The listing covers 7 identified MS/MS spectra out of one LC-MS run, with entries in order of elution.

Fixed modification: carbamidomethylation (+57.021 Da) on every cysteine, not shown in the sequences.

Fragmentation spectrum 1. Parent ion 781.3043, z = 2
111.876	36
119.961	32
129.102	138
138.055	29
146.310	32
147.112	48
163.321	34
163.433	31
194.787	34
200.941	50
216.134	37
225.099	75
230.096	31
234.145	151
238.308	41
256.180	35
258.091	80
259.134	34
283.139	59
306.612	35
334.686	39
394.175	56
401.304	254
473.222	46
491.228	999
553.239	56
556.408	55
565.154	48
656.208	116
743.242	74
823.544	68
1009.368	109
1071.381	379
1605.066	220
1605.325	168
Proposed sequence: GDGVSHCENDPCSK, fairly high
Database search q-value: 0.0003 | Neutral mass: 1560.594 Da
Annotated peaks: y4 = 491.228 | b10 = 1071.381 | y2 = 234.145 | y1-18 = 129.102 | y8 = 1009.368 | internal-PC = 258.091 | internal-SH = 225.099 | y3 = 394.175 | b6 = 553.239 | y1 = 147.112 | y4-18 = 473.222 | y2-18 = 216.134 | internal-PC-28 = 230.096

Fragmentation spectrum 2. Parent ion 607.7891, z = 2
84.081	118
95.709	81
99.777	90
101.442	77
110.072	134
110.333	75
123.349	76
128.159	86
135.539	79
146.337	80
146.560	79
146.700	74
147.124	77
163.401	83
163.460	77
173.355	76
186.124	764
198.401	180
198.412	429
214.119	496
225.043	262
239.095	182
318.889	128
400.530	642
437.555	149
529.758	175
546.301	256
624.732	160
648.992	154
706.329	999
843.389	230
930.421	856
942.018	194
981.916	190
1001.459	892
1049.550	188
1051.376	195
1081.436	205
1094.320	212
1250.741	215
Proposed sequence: NVASHCGVNTR, high
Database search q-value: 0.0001 | Neutral mass: 1213.564 Da
Annotated peaks: y6 = 706.329 | y9 = 1001.459 | y8 = 930.421 | a2 = 186.124 | b2 = 214.119 | y5 = 546.301 | y7 = 843.389 | imm. H = 110.072

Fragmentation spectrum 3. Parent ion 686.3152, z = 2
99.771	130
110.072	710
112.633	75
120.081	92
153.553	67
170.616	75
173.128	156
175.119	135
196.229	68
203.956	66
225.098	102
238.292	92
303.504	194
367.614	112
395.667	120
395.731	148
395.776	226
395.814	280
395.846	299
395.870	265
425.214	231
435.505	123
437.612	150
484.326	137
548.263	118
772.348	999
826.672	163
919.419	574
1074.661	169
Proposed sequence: SLDHFSHNCVR, fairly high
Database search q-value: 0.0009 | Neutral mass: 1370.616 Da
Annotated peaks: y6 = 772.348 | imm. H = 110.072 | y7 = 919.419 | a2 = 173.128 | y1 = 175.119 | y4 = 548.263 | internal-SH = 225.098 | imm. F = 120.081

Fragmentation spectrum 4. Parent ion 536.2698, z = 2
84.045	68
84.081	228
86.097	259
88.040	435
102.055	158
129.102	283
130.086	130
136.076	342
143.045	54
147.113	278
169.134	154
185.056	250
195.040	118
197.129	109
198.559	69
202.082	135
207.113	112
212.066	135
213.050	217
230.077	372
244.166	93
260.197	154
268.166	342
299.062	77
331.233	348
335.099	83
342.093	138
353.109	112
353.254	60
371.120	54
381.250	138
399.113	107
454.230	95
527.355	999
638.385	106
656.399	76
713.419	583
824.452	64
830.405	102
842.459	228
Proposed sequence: DNEGEPVALK, high
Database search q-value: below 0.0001 | Neutral mass: 1070.525 Da
Annotated peaks: y5 = 527.355 | y7 = 713.419 | a1 = 88.040 | b2 = 230.077 | y3 = 331.233 | internal-PVA = 268.166 | y1-18 = 129.102 | y1 = 147.113 | imm. L/I = 86.097 | y8 = 842.459 | imm. K-17 = 84.081 | b2-17 = 213.050 | imm. E = 102.055 | y2 = 260.197 | internal-PV-28 = 169.134 | b3-17 = 342.093 | internal-PVAL = 381.250 | b2-18 = 212.066 | a2 = 202.082 | y1-17 = 130.086 | internal-PV = 197.129 | b4-17 = 399.113 | y6-18 = 638.385 | y6 = 656.399 | imm. E-18 = 84.045 | y8-18 = 824.452

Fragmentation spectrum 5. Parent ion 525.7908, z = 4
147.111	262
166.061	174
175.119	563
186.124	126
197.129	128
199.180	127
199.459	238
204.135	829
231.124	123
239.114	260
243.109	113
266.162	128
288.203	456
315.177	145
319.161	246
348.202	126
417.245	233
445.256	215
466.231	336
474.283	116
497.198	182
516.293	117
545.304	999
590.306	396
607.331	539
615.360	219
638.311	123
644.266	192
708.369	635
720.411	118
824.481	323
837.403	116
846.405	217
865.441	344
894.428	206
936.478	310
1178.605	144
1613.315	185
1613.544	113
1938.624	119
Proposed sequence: KHVQNIPPIHAVQTAFDGK, high
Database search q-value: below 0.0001 | Neutral mass: 2099.134 Da
Annotated peaks: y2 = 204.135 | b5 = 607.331 | b5-17 = 590.306 | y8 = 865.441 | y4 = 466.231 | y9 = 936.478 | y1 = 147.111 | y3 = 319.161 | internal-PPIHAV = 615.360 | internal-PPIH = 445.256 | b2 = 266.162 | b3-17 = 348.202 | y2-18 = 186.124 | y6 = 638.311 | b6 = 720.411 | internal-PPIHA = 516.293

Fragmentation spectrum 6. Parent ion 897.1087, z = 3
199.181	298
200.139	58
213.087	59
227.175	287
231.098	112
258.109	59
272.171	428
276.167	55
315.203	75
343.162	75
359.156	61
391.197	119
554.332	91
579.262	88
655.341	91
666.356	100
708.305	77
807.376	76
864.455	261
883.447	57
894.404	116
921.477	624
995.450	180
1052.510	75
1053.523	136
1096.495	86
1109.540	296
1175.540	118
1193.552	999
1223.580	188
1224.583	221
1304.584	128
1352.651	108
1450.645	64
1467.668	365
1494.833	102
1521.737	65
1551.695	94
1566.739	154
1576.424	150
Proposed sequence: AIQENVEVVGVTEQPTTSVESEESK, fairly high
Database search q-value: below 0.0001 | Neutral mass: 2688.304 Da
Annotated peaks: y11 = 1193.552 | y9 = 995.450 | y12-17 = 1304.584 | y11-18 = 1175.540 | y8 = 894.404 | y14 = 1551.695 | b6 = 655.341 | y5 = 579.262 | y10 = 1096.495 | y6 = 708.305 | y7 = 807.376 | internal-ENV = 343.162 | y13 = 1450.645 | internal-TEQ = 359.156 | b8 = 883.447

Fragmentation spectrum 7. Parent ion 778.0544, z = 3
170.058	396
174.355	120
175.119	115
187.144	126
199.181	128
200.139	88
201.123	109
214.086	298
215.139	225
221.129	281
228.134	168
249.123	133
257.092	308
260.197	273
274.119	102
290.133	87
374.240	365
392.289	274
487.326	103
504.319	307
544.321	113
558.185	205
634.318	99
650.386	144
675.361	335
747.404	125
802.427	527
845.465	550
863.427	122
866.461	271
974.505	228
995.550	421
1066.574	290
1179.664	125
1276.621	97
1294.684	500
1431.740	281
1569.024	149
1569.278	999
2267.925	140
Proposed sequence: WSADDLNVHDLSLTDYINIK, high
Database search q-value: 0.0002 | Neutral mass: 2331.141 Da
Annotated peaks: y11 = 1294.684 | y3 = 374.240 | y9 = 1066.574 | y12 = 1431.740 | y2 = 260.197 | y7 = 866.461 | y5 = 650.386 | y10 = 1179.664 | y6-18 = 747.404 | y4 = 487.326 | b2 = 274.119

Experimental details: The sample was sourced from Schistosoma mansoni. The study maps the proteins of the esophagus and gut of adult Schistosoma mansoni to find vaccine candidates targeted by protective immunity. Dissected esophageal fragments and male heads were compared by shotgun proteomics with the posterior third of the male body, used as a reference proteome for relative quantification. Recorded for this sample: material: esophageal fragment; time: adult, 45 days after mouse infection. The sample was digested using trypsin.